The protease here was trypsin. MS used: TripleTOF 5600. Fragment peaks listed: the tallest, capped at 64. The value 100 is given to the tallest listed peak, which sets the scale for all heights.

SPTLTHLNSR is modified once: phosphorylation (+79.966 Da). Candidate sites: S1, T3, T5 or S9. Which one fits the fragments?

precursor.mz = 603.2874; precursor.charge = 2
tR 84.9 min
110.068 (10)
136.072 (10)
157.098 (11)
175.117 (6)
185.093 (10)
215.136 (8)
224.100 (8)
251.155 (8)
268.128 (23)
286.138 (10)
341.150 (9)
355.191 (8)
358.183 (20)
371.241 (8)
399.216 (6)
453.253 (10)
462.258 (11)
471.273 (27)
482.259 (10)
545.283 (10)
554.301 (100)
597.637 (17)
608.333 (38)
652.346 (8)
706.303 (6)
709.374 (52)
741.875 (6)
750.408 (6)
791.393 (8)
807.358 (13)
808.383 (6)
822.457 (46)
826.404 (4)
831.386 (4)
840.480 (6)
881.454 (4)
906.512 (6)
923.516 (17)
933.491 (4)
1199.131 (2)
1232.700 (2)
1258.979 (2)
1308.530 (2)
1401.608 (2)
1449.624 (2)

y5 at 706.303 and b7 at 750.408 can be explained by S9 but not by T5. Agreement with b3 at 286.138, b4 at 399.216 and y6 at 807.358 is found for S9 but not for T3. Judged by b2 at 185.093, b3 at 286.138 and y6 at 807.358, the fit is to S9 and not to S1. With the modification at S9, the peptide reads SPTLTHLNS[+79.9663]R.

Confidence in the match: secure
Ion assignments: {"y1 +R": 175.117, "y5": 706.303, "y6 +T": 807.358, "b2 +SP": 185.093, "b3 +T": 286.138, "b4 +L": 399.216, "b7 +THL": 750.408, "y3-H3PO4": 358.183, "y4-H3PO4": 471.273, "y5-H3PO4": 608.333, "y6-H3PO4": 709.374, "y6-H3PO4++": 355.191, "y7-H3PO4": 822.457, "y8-H3PO4": 923.516, "y8-H3PO4++": 462.258, "b3-H2O": 268.128, "b5-H2O": 482.259, "b9-H3PO4": 933.491, "a2": 157.098, "prec-H3PO4++": 554.301, "int. TL": 215.136, "imm(H)": 110.068}